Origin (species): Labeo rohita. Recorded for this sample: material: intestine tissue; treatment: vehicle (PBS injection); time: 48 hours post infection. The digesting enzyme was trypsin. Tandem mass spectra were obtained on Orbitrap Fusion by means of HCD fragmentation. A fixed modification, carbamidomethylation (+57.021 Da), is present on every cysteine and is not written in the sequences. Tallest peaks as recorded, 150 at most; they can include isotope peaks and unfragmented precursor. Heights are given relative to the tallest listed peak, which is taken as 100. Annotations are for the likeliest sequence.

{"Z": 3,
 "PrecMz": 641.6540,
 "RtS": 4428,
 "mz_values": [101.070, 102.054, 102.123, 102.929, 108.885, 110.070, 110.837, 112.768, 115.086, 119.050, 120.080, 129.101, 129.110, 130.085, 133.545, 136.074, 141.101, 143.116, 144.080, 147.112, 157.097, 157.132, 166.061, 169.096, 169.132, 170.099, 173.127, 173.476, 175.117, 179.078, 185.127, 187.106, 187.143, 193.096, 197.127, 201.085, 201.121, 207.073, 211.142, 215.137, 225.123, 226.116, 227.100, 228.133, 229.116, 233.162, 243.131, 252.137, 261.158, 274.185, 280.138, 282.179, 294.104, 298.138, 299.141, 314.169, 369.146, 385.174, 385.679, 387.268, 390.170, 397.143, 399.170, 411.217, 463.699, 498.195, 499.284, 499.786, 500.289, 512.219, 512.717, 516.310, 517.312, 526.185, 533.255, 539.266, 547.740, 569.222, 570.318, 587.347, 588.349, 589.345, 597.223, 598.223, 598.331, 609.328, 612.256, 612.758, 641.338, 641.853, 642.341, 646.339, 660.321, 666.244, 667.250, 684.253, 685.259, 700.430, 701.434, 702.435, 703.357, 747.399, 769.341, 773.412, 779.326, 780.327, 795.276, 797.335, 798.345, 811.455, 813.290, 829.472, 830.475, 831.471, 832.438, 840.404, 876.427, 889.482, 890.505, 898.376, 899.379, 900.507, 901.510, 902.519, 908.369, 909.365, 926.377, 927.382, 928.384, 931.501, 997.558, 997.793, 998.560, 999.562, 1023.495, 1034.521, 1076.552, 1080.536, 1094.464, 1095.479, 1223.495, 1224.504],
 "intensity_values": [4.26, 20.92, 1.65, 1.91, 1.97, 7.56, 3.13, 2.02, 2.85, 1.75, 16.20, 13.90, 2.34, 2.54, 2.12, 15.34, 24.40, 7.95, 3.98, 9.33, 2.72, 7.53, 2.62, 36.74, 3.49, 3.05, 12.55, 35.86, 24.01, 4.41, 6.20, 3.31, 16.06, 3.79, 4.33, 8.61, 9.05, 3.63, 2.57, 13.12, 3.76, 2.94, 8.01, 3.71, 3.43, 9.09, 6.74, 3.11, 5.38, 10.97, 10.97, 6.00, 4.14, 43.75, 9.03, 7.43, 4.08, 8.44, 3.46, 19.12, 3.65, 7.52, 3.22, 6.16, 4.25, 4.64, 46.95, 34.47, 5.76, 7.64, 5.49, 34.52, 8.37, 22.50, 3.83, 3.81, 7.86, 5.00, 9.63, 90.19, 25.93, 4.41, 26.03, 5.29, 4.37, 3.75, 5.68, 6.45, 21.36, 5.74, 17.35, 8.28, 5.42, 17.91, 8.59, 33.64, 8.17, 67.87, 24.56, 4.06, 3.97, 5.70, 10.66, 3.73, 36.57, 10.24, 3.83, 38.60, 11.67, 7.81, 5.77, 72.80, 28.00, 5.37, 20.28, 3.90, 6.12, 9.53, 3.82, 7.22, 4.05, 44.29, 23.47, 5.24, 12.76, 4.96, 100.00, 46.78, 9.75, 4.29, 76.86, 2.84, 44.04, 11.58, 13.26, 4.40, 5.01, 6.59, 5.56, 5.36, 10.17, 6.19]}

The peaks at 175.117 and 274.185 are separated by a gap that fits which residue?
Spacing 99.068 -> valine (V), residue mass 99.068.

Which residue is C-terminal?
The residue is arginine (R).

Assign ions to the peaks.
102.05 [imm E], 110.07 [imm H], 141.10 [internal PA-CO], 157.13 [internal LA-CO], 169.10 [internal PA], 170.10 [internal PA+i], 173.13 [internal SL-CO], 175.12 [y1], 185.13 [internal LA], 201.09 [internal EA], 201.12 [internal SL], 215.14 [internal LE-CO], 225.12 [internal LE-H2O], 227.10 [internal EP], 243.13 [internal LE], 274.19 [y2], 298.14 [internal EPA], 299.14 [internal EPA+i], 314.17 [internal AEL], 369.15 [a4], 387.27 [y3], 390.17 [b8-H2O²⁺], 397.14 [b4], 399.17 [b8²⁺], 411.22 [internal LEPA], 499.28 [y9²⁺], 499.79 [y9²⁺+i], 500.29 [y9²⁺+2i], 512.22 [b10²⁺], 512.72 [b10²⁺+i], 516.31 [y4], 517.31 [y4+i], 526.19 [b5], 547.74 [b11²⁺], 569.22 [a6], 570.32 [y5-NH3], 587.35 [y5], 588.35 [y5+i], 597.22 [b6], 598.22 [b6+i], 612.26 [b12²⁺], 612.76 [b12²⁺+i], 666.24 [b7-H2O], 667.25 [b7-H2O+i], 684.25 [b7], 685.26 [b7+i], 700.43 [y6], 701.43 [y6+i], 702.44 [y6+2i], 769.34 [a8], 779.33 [b8-H2O], 780.33 [b8-H2O+i], 797.34 [b8], 798.35 [b8+i], 811.46 [y7-H2O], 829.47 [y7], 830.48 [y7+i], 831.47 [y7+2i], 900.51 [y8], 901.51 [y8+i], 902.52 [y8+2i], 908.37 [b9-H2O], 909.37 [b9-H2O+i], 926.38 [b9], 927.38 [b9+i], 928.38 [b9+2i], 997.56 [y9], 998.56 [y9+i], 999.56 [y9+2i], 1094.46 [b11]

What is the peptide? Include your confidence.
GSDHEASLEPAELAELVR
How sure: secure, 99%

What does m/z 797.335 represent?
The ion at m/z 797.335 is b8, corresponding to the first 8 residues (GSDHEASL), charge 1+.

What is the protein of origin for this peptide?
N-acetylneuraminate-9-phosphate synthase (ROHU_026139, A0A498MGP0), residues 236 to 253.